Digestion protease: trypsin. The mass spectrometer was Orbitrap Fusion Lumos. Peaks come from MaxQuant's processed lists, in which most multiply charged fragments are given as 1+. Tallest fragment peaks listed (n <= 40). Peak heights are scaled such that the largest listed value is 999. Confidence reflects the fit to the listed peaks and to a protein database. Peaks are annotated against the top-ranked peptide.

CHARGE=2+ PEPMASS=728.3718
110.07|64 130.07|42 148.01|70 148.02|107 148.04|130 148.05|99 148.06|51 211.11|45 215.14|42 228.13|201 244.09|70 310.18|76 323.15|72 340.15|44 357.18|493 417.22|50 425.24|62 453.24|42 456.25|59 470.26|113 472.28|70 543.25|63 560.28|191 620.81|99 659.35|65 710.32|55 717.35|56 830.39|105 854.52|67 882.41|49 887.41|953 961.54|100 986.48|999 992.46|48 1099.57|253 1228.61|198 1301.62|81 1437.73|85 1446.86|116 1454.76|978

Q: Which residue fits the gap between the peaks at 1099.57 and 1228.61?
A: Observed 129.04, residue mass 129.04, matched to glutamate (E).

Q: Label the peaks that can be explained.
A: {"472.28": "y_4", "830.39": "y_7 +NED", "887.41": "y_8 +G", "986.48": "y_9 +V", "1099.57": "y_10 +I", "1228.61": "y_11 +E", "228.13": "b_2 +LN", "357.18": "b_3 +E", "470.26": "b_4 +I", "211.11": "b_2-NH3", "340.15": "b_3-NH3", "453.24": "b_4-NH3", "244.09": "int(NE)", "456.25": "int(NEIV)"}

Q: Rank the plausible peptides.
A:
1. LNEIVGNEDTVSR[+10.0083] [high, 99%]

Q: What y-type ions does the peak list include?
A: y4, y7, y8, y9, y10 and y11.

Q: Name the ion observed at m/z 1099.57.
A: m/z 1099.57 is labelled y_10, which refers to the last 10 residues (IVGNEDTVSR), charge 1+.

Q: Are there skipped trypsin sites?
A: No missed cleavages.

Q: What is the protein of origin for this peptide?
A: Replication factor C subunit 2 (RFC2, P35250), residues 47 to 59.